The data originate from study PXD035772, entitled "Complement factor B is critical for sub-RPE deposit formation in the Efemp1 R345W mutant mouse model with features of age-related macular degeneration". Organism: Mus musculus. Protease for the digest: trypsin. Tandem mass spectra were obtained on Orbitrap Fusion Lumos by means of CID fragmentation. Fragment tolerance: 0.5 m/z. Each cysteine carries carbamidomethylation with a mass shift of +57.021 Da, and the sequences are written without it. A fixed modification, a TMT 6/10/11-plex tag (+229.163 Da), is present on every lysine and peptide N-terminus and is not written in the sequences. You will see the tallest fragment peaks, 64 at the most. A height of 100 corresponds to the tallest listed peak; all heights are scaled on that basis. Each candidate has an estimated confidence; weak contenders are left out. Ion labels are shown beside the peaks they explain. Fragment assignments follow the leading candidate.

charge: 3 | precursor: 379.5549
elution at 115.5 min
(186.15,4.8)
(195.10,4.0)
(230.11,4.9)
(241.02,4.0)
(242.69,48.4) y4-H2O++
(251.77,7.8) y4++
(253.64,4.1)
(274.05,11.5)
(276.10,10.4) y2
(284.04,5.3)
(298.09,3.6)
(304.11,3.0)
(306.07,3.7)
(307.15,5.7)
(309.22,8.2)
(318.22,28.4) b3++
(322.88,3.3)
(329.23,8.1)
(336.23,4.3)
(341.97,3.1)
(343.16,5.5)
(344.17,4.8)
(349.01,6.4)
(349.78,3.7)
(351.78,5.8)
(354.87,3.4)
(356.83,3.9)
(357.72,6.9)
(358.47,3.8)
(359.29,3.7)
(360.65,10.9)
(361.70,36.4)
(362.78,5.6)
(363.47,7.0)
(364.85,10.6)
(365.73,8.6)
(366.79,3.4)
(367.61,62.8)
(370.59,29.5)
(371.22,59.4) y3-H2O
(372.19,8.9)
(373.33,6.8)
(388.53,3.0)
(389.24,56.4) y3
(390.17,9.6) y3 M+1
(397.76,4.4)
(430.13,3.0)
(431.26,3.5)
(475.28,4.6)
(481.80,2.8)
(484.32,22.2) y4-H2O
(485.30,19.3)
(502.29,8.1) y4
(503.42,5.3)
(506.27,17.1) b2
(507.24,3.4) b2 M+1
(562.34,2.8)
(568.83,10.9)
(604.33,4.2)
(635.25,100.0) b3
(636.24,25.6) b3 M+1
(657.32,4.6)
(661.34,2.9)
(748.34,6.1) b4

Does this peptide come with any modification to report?
The answer is no.

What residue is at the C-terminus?
Arginine, i.e. R.

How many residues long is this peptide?
The peptide has 7 residues.

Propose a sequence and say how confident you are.
#1 FEEILTR, 90%

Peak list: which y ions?
y2, y3 and y4.

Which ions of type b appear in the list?
b2, b3 and b4.

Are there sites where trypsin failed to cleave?
The peptide contains none.